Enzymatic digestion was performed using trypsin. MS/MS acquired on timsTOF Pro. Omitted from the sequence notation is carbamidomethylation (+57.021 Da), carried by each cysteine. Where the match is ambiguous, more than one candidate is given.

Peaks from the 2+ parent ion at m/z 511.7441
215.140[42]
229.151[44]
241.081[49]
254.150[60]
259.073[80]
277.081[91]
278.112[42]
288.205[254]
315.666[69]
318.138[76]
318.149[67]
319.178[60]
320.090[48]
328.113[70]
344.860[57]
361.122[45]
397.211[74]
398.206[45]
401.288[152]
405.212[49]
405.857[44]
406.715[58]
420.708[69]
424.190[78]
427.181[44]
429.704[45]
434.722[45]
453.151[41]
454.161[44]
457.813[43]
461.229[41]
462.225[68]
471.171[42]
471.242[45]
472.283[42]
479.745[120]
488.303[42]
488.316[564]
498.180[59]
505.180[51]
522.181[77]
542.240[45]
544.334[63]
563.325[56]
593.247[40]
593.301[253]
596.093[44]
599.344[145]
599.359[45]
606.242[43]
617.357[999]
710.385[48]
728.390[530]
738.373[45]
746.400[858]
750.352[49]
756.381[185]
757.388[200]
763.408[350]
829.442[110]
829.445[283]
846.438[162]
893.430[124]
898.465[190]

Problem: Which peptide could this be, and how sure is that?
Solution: [+42.0106]-SM[+15.9949]EESIIR
Confidence: 0.99

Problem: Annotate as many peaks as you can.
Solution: {"259.073": "b2-H2O", "277.081": "b2", "288.205": "y2", "401.288": "y3", "471.171": "b4-CH4SO", "479.745": "parent-CH4SO++", "488.316": "y4", "599.344": "y5-H2O", "617.357": "y5", "728.390": "y6-H2O", "746.400": "y6", "829.442": "y7-CH4SO", "893.430": "y7"}